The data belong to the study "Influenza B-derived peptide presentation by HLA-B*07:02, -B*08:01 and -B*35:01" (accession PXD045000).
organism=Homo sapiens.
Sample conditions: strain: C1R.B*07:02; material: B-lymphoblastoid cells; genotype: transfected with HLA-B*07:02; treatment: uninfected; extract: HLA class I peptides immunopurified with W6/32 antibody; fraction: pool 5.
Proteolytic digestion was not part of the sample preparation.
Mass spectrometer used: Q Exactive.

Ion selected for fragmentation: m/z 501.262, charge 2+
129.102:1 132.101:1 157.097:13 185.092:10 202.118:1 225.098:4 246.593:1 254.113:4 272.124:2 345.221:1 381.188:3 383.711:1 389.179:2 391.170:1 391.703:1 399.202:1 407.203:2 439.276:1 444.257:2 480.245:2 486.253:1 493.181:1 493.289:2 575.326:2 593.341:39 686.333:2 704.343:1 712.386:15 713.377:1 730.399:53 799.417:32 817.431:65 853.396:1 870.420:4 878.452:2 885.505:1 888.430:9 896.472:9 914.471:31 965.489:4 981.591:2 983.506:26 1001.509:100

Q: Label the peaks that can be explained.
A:
* 132.101 = y1
* 157.097 = a2
* 185.092 = b2
* 225.098 = int SH
* 254.113 = b3-H2O
* 272.124 = b3
* 345.221 = y3
* 391.170 = b4-H2O
* 407.203 = b7^2+
* 575.326 = y5-H2O
* 593.341 = y5
* 712.386 = y6-H2O
* 713.377 = y6-NH3
* 730.399 = y6
* 799.417 = y7-H2O
* 817.431 = y7
* 853.396 = b8-NH3
* 870.420 = b8
* 896.472 = y8-H2O
* 1001.509 = p

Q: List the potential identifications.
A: SPSHTFRGL - 99%